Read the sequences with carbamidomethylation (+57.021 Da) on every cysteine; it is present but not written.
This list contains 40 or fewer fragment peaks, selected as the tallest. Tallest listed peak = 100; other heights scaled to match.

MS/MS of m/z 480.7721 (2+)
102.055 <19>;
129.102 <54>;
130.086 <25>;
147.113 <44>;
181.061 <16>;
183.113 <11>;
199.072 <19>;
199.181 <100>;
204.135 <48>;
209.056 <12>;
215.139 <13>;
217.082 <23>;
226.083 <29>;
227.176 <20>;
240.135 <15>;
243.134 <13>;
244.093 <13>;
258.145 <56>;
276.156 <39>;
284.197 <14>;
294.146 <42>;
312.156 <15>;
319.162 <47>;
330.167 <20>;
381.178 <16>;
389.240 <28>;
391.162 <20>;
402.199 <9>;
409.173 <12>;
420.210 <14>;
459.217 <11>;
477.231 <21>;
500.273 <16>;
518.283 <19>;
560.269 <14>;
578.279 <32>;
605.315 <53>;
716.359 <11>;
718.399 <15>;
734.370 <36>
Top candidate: IIGVTGTN[Deamidated]GK (near certain)
Monoisotopic mass: 959.5288 Da; Explained intensity: 59%; Backbone bonds with an ion: 8 of 9; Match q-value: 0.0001; Neutral mass: 959.530 Da; Residues whose order the peaks leave open: none
Ion assignments:
102.055 <19> ?;
129.102 <54> y1-H2O;
130.086 <25> y1-NH3;
147.113 <44> y1;
181.061 <16> ?;
183.113 <11> ?;
199.072 <19> internal TN[Deamidated]-H2O;
199.181 <100> a2;
204.135 <48> y2;
209.056 <12> ?;
215.139 <13> ?;
217.082 <23> internal TN[Deamidated];
226.083 <29> ?;
227.176 <20> b2;
240.135 <15> internal GVT-H2O;
243.134 <13> ?;
244.093 <13> ?;
258.145 <56> internal GVT;
276.156 <39> ?;
284.197 <14> b3;
294.146 <42> ?;
312.156 <15> ?;
319.162 <47> y3;
330.167 <20> ?;
381.178 <16> ?;
389.240 <28> ?;
391.162 <20> ?;
402.199 <9> y4-H2O;
409.173 <12> ?;
420.210 <14> y4;
459.217 <11> y5-H2O;
477.231 <21> y5;
500.273 <16> ?;
518.283 <19> ?;
560.269 <14> y6-H2O;
578.279 <32> y6;
605.315 <53> ?;
716.359 <11> y8-H2O;
718.399 <15> ?;
734.370 <36> y8

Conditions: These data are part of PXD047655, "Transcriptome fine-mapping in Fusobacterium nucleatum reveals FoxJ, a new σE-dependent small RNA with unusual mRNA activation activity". The material is from Fusobacterium nucleatum subsp. nucleatum ATCC 23726. The study maps transcript 5' and 3' ends in Fusobacterium nucleatum and characterises FoxJ, a sigma E-dependent small RNA. Proteomics compared cells overexpressing FoxJ from a plasmid with empty-plasmid controls, by analysis of an excised SDS gel band and by label-free total proteome analysis. enzyme=trypsin. Fragment spectra were generated by HCD and measured on Orbitrap Fusion.